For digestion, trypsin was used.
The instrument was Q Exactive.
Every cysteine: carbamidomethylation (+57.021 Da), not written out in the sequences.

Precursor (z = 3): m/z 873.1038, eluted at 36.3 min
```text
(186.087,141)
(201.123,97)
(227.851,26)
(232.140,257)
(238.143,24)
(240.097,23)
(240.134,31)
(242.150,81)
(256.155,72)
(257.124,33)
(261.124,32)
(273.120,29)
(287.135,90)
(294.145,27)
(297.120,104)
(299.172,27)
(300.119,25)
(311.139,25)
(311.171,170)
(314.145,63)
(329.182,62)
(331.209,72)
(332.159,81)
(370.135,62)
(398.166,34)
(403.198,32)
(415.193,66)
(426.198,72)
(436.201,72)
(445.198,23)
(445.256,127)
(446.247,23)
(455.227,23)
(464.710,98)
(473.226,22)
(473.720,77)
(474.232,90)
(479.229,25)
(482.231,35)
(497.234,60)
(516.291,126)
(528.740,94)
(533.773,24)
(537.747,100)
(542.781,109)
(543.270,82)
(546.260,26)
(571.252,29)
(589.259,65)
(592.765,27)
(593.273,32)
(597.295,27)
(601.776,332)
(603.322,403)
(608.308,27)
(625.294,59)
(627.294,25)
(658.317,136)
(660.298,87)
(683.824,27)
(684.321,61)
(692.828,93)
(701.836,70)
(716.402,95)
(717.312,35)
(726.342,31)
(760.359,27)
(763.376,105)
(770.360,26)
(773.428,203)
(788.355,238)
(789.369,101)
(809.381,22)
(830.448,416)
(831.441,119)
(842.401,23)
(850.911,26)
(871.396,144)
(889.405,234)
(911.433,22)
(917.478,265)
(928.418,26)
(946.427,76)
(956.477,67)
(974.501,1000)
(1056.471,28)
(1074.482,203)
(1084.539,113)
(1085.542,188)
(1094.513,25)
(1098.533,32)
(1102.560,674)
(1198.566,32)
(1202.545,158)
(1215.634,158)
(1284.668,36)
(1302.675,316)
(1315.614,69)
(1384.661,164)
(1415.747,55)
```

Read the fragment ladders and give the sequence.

Precursor neutral mass is 2616.290 Da (m/z 873.1038, charge state 3+).

Start at 19.018 (water plus a proton) and follow the y series from the C-terminus:
y2 232.140: +213.122 = a gap (could be G + R, or N + V, in either order)
y3 331.209: +99.069 = V
y4 445.256: +114.047 = N
y5 516.291: +71.035 = A
y6 603.322: +87.031 = S
y7 716.402: +113.080 = L/I
y8 773.428: +57.026 = G
y9 830.448: +57.020 = G
y10 917.478: +87.030 = S
y11 974.501: +57.023 = G
y12 1102.560: +128.059 = Q
y13 1215.634: +113.074 = L/I
y14 1302.675: +87.041 = S
y15 1415.747: +113.072 = L/I
Last y -> MH+ (whole peptide): 1201.55 = residues left unassigned

With a proton (1.007) as the starting point, the b ladder from the N-terminus reads:
b2 261.124: +260.117 = a gap (could be L/I + M(+15.99), or P + Y, in either order)
b3 332.159: +71.035 = A
b4 403.198: +71.039 = A
b5 474.232: +71.034 = A
b6 589.259: +115.027 = D
b7 660.298: +71.039 = A
b8 717.312: +57.014 = G
b9 788.355: +71.043 = A
b10 889.405: +101.050 = T
b11 946.427: +57.022 = G
b12 1074.482: +128.055 = Q
b13 1202.545: +128.063 = Q
b14 1315.614: +113.069 = L/I

These steps get as far as <260.117>AAADAGATGQQLSLQGSGGLSANV<213.122>, leaving the gaps open. Read L as L or I.

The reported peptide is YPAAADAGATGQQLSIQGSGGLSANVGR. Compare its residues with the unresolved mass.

YP accounts for the 260.117 gap (calc. 260.116).
GR accounts for the 213.122 gap (calc. 213.123).
Calculated mass 2616.289 Da; observed 2616.290 Da.

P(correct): 0.95
Labelled peaks: 186.087: internal-GQ; 201.123: internal-LS; 232.140: y2; 240.134: internal-PAA; 242.150: internal-QL; 257.124: internal-QQ; 261.124: b2; 273.120: internal-QGS; 287.135: internal-TGQ; 299.172: internal-IQG; 311.171: internal-PAAA; 314.145: b3-H2O; 329.182: internal-QLS; 331.209: y3; 332.159: b3; 403.198: b4; 415.193: internal-TGQQ; 426.198: internal-PAAAD; 445.256: y4; 474.232: b5; 497.234: internal-PAAADA; 516.291: y5; 542.781: y12-H2O^2; 543.270: y12-NH3^2; 571.252: b6-H2O; 589.259: b6; 603.322: y6; 660.298: b7; 716.402: y7; 717.312: b8; 760.359: a9; 773.428: y8; 788.355: b9; 830.448: y9; 871.396: b10-H2O; 889.405: b10; 917.478: y10; 928.418: b11-H2O; 946.427: b11; 956.477: y11-H2O; 974.501: y11; 1056.471: b12-H2O; 1074.482: b12; 1084.539: y12-H2O; 1085.542: y12-NH3; 1102.560: y12; 1202.545: b13; 1215.634: y13; 1284.668: y14-H2O; 1302.675: y14; 1315.614: b14; 1384.661: b15-H2O; 1415.747: y15